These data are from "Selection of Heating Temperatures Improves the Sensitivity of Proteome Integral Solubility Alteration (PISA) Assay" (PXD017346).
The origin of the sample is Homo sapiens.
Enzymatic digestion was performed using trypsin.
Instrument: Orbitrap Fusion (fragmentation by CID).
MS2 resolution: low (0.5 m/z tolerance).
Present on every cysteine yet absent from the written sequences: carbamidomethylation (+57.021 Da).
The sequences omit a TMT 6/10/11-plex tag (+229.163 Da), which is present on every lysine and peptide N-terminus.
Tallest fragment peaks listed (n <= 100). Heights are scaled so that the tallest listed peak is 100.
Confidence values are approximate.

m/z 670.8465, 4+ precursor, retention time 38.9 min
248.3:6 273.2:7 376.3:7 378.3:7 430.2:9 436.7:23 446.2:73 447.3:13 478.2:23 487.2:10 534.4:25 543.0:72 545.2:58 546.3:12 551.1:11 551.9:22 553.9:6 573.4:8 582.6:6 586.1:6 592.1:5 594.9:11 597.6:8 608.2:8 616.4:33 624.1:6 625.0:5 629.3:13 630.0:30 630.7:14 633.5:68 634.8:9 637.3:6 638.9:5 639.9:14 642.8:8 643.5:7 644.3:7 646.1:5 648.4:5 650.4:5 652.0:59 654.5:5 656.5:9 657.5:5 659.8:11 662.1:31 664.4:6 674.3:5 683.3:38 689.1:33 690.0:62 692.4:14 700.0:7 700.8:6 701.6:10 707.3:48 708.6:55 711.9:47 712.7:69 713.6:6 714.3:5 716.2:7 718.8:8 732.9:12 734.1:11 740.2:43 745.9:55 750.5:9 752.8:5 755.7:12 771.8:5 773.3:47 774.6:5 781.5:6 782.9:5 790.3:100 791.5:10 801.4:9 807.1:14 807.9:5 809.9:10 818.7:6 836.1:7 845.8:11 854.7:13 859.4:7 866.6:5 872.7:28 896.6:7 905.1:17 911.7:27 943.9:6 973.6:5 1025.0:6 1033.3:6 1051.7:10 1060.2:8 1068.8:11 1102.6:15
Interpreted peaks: 446.2 -> y4, 545.2 -> y5, 616.4 -> y6, 859.4 -> y8, 430.2 -> y8++, 551.1 -> y11++, 594.9 -> y12++, 652.0 -> y13++, 708.6 -> y14++, 854.7 -> y16++, 905.1 -> y17++, 573.4 -> b3, 674.3 -> b4, 773.3 -> b5, 872.7 -> b6, 973.6 -> b7, 1102.6 -> b8, 911.7 -> b15++, 1068.8 -> b18++, 809.9 -> b13-H2O++, 790.3 -> b12++ or y15++, 447.3 -> y4 M+1, 546.3 -> y5 M+1
Hits: {"LTETVVTEYLNSGNANEAVN(+0.98)GVR": "fairly high"}
Mods: deamidation on N20; Elemental formula: C111[13C]4H187N30[15N]O42; Share of listed intensity explained: 35%; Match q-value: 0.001; Precursor neutral mass: 2679.357 Da; Order not fixed by the main ion series: L1-E3, G13-A15, N16-E17, N20-R23